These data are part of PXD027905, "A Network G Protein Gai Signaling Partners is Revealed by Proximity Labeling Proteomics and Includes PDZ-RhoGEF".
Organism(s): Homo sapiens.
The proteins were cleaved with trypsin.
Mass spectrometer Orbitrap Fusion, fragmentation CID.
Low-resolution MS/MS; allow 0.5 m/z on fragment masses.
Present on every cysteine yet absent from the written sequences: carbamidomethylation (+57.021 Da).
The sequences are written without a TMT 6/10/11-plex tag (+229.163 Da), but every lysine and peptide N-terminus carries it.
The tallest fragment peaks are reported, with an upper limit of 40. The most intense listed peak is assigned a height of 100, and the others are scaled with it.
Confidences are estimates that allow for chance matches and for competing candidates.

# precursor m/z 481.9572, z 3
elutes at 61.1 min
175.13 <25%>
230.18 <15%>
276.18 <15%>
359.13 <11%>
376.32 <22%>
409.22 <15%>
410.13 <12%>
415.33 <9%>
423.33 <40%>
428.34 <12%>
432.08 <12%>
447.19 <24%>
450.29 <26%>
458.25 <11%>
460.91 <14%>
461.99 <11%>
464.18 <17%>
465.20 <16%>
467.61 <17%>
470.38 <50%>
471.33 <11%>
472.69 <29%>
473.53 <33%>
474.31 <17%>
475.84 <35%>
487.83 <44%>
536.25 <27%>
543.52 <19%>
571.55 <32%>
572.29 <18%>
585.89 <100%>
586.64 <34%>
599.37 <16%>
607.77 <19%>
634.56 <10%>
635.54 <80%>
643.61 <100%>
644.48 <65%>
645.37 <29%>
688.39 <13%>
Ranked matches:
1. EKEEPVVR (0.99)
Chemical formula: C58[13C]8H112N14[15N]2O19
Monoisotopic mass: 1442.8499 Da
Precursor error: -0.1 ppm
Explained intensity: 40%
Bond coverage: 6 of 7
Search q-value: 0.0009
Organism: Homo sapiens
Peak annotations: {"y1": 175.13, "b1": 359.13, "b3^2+": 423.33, "y4": 470.38, "y4 iso1": 471.33, "b4^2+": 487.83, "b5^2+": 536.25, "y7^2+": 543.52, "b6^2+": 585.89, "y5": 599.37, "b7^2+": 635.54, "a2": 688.39}